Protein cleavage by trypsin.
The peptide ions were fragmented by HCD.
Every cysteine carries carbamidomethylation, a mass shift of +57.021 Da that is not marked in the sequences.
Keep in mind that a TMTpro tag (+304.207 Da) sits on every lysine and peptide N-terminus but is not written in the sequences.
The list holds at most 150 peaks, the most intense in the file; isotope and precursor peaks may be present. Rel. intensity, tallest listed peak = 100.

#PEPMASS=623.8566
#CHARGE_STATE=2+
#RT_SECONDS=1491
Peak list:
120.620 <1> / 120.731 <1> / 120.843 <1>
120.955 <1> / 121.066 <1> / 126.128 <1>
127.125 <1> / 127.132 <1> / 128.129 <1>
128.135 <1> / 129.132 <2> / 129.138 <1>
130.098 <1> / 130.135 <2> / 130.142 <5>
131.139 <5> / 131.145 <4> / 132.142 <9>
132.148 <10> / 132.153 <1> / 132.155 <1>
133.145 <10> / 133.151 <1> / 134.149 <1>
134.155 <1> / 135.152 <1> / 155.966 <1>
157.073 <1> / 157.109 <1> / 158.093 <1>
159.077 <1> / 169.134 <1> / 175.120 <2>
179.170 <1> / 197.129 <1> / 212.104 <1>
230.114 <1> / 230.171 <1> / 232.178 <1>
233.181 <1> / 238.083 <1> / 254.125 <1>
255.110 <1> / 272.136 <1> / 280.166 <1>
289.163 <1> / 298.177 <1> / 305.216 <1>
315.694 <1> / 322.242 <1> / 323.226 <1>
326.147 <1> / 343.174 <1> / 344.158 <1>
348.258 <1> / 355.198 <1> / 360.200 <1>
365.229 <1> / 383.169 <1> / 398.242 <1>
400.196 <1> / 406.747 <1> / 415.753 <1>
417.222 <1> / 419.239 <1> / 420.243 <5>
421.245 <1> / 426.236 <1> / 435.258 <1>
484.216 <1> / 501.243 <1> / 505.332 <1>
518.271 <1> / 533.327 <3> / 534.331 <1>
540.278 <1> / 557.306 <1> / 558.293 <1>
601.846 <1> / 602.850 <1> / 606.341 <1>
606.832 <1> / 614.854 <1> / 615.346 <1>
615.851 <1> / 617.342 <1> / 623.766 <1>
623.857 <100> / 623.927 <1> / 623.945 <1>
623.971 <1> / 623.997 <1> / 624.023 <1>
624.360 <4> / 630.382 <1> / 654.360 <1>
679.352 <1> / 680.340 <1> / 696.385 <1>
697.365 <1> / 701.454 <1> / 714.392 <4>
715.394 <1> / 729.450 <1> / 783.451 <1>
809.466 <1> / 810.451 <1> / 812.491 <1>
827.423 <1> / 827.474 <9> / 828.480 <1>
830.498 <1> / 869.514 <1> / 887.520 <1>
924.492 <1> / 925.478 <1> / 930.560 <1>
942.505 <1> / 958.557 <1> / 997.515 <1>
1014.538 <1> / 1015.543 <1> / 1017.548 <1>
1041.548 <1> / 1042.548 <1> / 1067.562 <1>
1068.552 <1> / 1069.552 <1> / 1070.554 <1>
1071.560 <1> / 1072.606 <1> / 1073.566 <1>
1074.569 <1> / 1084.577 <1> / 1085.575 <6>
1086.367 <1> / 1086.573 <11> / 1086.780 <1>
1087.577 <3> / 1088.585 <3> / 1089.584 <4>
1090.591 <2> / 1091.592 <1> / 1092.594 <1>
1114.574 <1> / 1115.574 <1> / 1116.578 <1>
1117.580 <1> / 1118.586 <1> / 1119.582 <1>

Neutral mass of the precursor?
1245.699 Da. Working: subtract the proton mass 1.00728 from the m/z, then multiply by 2.

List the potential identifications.
DIPVTGANR
ID confidence: secure

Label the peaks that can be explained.
* 175.12 = y1 +R
* 289.16 = y2 +N
* 360.20 = y3 +A
* 417.22 = y4 +G
* 518.27 = y5 +T
* 617.34 = y6 +V
* 714.39 = y7 +P
* 827.47 = y8 +I
* 420.24 = b1 +D
* 533.33 = b2 +I
* 630.38 = b3 +P
* 729.45 = b4 +V
* 830.50 = b5 +T
* 887.52 = b6 +G
* 958.56 = b7 +A
* 1072.61 = b8 +N
* 157.11 = y1-18
* 158.09 = y1-17
* 272.14 = y2-17
* 343.17 = y3-17
* 400.20 = y4-17
* 501.24 = y5-17
* 696.39 = y7-18
* 697.37 = y7-17
* 809.47 = y8-18
* 810.45 = y8-17
* 812.49 = b5-18
* 869.51 = b6-18
* 505.33 = a2
* 701.45 = a4
* 930.56 = a7
* 614.85 = p-18^2+
* 615.35 = p-17^2+
* 623.86 = p^2+
* 159.08 = int. TG
* 169.13 = int. PV-28
* 197.13 = int. PV
* 212.10 = int. TGA-18
* 230.11 = int. TGA
* 280.17 = int. PVT-18
* 298.18 = int. PVT
* 344.16 = int. TGAN
* 355.20 = int. PVTG
* 426.24 = int. PVTGA
* 540.28 = int. PVTGAN
* 305.22 = whole tag
* 126.13 = tag reporter
* 127.13 = tag reporter
* 127.13 = tag reporter
* 128.13 = tag reporter
* 128.14 = tag reporter
* 129.13 = tag reporter
* 129.14 = tag reporter
* 130.14 = tag reporter
* 130.14 = tag reporter
* 131.14 = tag reporter
* 131.15 = tag reporter
* 132.14 = tag reporter
* 132.15 = tag reporter
* 132.15 = tag reporter
* 132.16 = tag reporter
* 133.15 = tag reporter
* 133.15 = tag reporter
* 134.15 = tag reporter
* 134.16 = tag reporter
* 135.15 = tag reporter
* 421.25 = b1 13C
* 534.33 = b2 13C
* 615.85 = p-17^2+ 13C
* 715.39 = y7 13C
* 828.48 = y8 13C

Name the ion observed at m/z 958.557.
m/z 958.557 is labelled b7, which refers to the first 7 residues (DIPVTGA), charge 1+.

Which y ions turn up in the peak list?
y1, y2, y3, y4, y5, y6, y7 and y8.